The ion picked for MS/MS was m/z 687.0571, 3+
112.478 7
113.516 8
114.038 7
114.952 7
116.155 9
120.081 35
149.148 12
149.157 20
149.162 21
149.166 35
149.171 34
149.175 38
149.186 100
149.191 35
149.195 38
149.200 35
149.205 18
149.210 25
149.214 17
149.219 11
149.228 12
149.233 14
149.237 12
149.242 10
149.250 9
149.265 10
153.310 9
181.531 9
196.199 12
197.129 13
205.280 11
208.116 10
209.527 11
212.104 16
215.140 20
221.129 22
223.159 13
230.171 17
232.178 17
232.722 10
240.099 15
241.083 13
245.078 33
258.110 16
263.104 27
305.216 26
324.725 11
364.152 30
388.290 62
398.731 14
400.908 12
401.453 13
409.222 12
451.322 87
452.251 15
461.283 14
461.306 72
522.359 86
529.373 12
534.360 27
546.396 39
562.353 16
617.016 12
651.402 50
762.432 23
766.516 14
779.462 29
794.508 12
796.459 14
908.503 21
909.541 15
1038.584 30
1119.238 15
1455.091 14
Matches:
1. IK[TMTpro]TFDELEQEAK[TMTpro] (0.99)
PTMs: a TMTpro tag on K2 and a TMTpro tag on K12
Chemical formula: C80[13C]14H153N17[15N]4O29
Error: +0.0 ppm
Matched intensity: 31%
From protein: Ankyrin-2 (Ank2, Q8C8R3)
Protein positions: 2554-2565
Protein's organism: Mus musculus
Observed mass: 2058.149 Da
Order not fixed by the main ion series: I1-K2, T3-F4
Peak labels: 451.322 (y(1)); 522.359 (y(2)); 651.402 (y(3)); 546.396 (b(2)); 120.081 (immonium F); 1038.584 (b(6)); 364.152 (internal TFD); 779.462 (y(4)); 305.216 (tag ion); 762.432 (y(4)-NH3); 908.503 (y(5)); 909.541 (b(5)); 766.516 (a(4)); 796.459 (internal K[TMTpro]TFD); 794.508 (b(4)); 529.373 (b(2)-NH3)

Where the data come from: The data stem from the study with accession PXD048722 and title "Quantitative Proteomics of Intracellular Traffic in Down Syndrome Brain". Species: Mus musculus. Experimental condition: strain: Ts65Dn x B6C3F1 offspring; material: cerebral cortex synaptic fraction; extract: Triton-insoluble synaptic fraction. The protein sample was treated with trypsin for digestion. Run on Orbitrap Fusion.